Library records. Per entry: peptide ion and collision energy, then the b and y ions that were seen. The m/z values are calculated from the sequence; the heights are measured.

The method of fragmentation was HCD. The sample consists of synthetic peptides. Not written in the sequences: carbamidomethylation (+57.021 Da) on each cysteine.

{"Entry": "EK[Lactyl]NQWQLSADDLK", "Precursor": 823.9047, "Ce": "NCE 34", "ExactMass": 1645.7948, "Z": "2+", "mz_array": [147.1128,260.1969,330.1660,375.2238,444.2089,490.2508,538.2745,561.2878,648.3199,758.3468,761.4039,889.4625,1075.5419,1317.6433], "intensity_array": [48,53,44,23,14,22,10,38,92,11,76,39,100,32], "ion": ["y1","y2","b2","y3","b3","y4","y9^2","y5","y6","b5","y7","y8","y9","y11"]}

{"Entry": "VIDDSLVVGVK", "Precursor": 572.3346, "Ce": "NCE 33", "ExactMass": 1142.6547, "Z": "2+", "mz_array": [147.1128,213.1598,303.2027,443.2137,530.2457,643.3297,742.3981,841.4666,898.4880], "intensity_array": [17,3,100,1,3,13,2,1,9], "ion": ["y1","b2","y3","b4","b5","b6","b7","b8","b9"]}

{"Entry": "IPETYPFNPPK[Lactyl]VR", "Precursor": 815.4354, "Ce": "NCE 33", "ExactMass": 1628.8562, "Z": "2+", "mz_array": [175.1190,211.1441,274.1874,340.1867,441.2344,513.7902,571.3562,595.3218,604.2977,668.4090,758.8934,782.4519,929.5203,962.4618,1026.5731,1189.6365,1290.6841,1419.7267,1516.7794], "intensity_array": [16,7,1,4,6,6,4,3,3,38,4,9,8,1,100,14,13,10,4], "ion": ["y1","b2","y2","b3","b4","y8^2","y4","y9^2","b5","y5","y12^2","y6","y7","b8","y8","y9","y10","y11","y12"]}

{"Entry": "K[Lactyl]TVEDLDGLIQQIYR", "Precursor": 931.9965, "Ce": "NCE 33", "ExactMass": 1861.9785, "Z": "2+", "mz_array": [175.1190,302.1711,338.1823,401.2395,579.3250,707.3835,820.4676,873.4200,990.5731,1105.6000,1462.7537], "intensity_array": [100,32,19,26,16,25,23,12,34,28,21], "ion": ["y1","b2","y2","b3","y4","y5","y6","b7","y8","y9","y12"]}

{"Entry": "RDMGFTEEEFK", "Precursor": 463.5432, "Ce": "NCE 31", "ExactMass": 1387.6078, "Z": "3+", "mz_array": [147.1128,272.1353,294.1812,304.1365,354.6603,391.6820,403.1758,423.2238,460.1973,548.2242,552.2664,607.2657,681.3090,708.3134,782.3567,837.3560,929.4251,966.3986,986.4465], "intensity_array": [35,15,56,2,2,2,12,11,100,1,32,59,44,8,40,2,1,2,2], "ion": ["y1","b2","y2","b5^2","b6^2","y6^2","b3","y3","b4","b9^2","y4","b5","y5","b6","y6","b7","y7","b8","y8"]}

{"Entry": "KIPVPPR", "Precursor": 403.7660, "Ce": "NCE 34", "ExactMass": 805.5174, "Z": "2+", "mz_array": [175.1190,242.1863,272.1717,283.1765,369.2245,468.2929,565.3456,678.4297], "intensity_array": [22,5,3,8,54,7,100,5], "ion": ["y1","b2","y2","y5^2","y3","y4","y5","y6"]}

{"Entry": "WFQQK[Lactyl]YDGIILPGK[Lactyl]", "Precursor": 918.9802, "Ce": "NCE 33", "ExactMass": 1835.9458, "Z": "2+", "mz_array": [219.1339,276.1554,334.1550,373.2082,462.2136,486.2922,534.7429,563.2536,590.2722,599.3763,688.3770,752.4063,790.3882,953.4516,1068.4785,1125.5000,1238.5841,1351.6681,1464.7522], "intensity_array": [15,32,2,100,3,11,1,1,2,1,1,1,4,1,1,3,3,1,1], "ion": ["y1","y2","b2","y3","b3","y4","b7^2","b8^2","b4","y5","y11^2","y12^2","b5","b6","b7","b8","b9","b10","b11"]}

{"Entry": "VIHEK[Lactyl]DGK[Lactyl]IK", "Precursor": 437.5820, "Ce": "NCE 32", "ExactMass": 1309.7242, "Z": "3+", "mz_array": [147.1128,213.1598,240.1343,259.1708,260.1969,350.2187,426.2165,460.3130,517.3344,549.7931,606.3351,632.3614,794.4043,832.4775,961.5201,1051.5419,1098.5790], "intensity_array": [100,99,11,1,16,14,1,3,12,68,53,13,3,3,37,4,2], "ion": ["y1","b2","b4^2","y4^2","y2","b3","b7^2","y3","y4","y8^2","y9^2","y5","b6","y6","y7","b8","y8"]}

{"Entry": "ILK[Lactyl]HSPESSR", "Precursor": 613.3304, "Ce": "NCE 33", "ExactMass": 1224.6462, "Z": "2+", "mz_array": [175.1190,227.1754,349.1830,400.1883,427.2915,500.2463,556.7884,564.3504,575.2784,651.3824,662.3104,799.3693,999.4854], "intensity_array": [5,9,15,23,23,46,26,5,48,9,78,100,43], "ion": ["y1","b2","y3","y7^2","b3","y8^2","y9^2","b4","y5","b5","y6","y7","y8"]}

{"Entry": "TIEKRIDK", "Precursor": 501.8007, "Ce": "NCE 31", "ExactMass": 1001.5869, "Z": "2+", "mz_array": [147.1128,215.1390,236.6419,262.1397,344.1816,371.2345,375.2238,451.2769,472.2766,531.3250,628.3777,741.4617,856.4887], "intensity_array": [37,1,1,36,4,1,5,1,100,1,2,1,3], "ion": ["y1","b2","b4^2","y2","b3","b6^2","y3","y7^2","b4","y4","b5","b6","b7"]}

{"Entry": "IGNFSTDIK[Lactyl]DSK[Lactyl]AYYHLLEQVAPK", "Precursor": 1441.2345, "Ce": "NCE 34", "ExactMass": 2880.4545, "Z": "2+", "mz_array": [147.1128,171.1128,244.1656,285.1557,315.2027,414.2711,432.2242,519.2562,542.3297,620.3038,671.3723,716.3852,735.3308,784.4564,848.4149,897.5404,1017.5308,1034.5994,1048.5310,1074.0728,1163.5579,1170.5734,1182.1101,1197.6626,1250.5900,1299.1603,1360.7260,1431.7631,1521.7432,1631.8792,1718.9113,1833.9381], "intensity_array": [22,10,100,54,49,14,23,10,20,4,22,3,39,19,17,22,4,41,10,6,13,3,3,24,16,3,21,28,4,9,24,24], "ion": ["y1","b2","y2","b3","y3","y4","b4","b5","y5","b6","y6","y12^2","b7","y7","b8","y8","y16^2","y9","b9","y17^2","b10","b19^2","y19^2","y10","b11","y21^2","y11","y12","b13","y13","y14","y15"]}